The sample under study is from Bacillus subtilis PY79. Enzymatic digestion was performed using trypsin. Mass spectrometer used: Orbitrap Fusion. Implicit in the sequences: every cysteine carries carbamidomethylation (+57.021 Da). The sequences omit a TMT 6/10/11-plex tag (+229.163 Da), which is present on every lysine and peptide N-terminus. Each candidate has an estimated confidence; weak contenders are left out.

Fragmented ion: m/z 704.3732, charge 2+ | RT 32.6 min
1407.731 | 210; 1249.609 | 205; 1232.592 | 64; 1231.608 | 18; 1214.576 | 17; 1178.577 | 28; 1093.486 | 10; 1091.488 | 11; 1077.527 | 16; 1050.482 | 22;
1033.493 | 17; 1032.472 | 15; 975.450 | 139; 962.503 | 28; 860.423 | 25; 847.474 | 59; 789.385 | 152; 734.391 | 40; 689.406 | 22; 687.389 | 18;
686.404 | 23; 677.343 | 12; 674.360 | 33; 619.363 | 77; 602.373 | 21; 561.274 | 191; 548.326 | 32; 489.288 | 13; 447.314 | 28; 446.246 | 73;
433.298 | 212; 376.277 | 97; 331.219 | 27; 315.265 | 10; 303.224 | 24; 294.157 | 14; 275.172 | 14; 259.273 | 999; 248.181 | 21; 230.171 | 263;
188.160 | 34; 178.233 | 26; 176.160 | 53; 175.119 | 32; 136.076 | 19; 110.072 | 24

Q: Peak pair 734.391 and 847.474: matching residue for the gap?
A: Here the gap is 113.083, a match for leucine or isoleucine (L/I) with its residue mass of 113.084.

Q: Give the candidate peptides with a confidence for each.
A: TDDLDADGK
Assignment confidence: high, 99%

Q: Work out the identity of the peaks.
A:
230.171 → intact tag
303.224 → a1+
331.219 → b1+
376.277 → y1+
433.298 → y2+
446.246 → b2+
548.326 → y3+
561.274 → b3+
619.363 → y4+
674.360 → b4+
734.391 → y5+
789.385 → b5+
847.474 → y6+
860.423 → b6+
962.503 → y7+
975.450 → b7+
1032.472 → b8+
1077.527 → y8+

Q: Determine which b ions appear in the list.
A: b1, b2, b3, b4, b5, b6, b7 and b8.

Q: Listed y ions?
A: y1, y2, y3, y4, y5, y6, y7 and y8.

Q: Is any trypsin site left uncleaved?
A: Missed sites: 0.

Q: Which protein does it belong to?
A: Putative ABC transporter substrate-binding lipoprotein YhfQ (yhfQ, C0SP94), residues 262 to 270.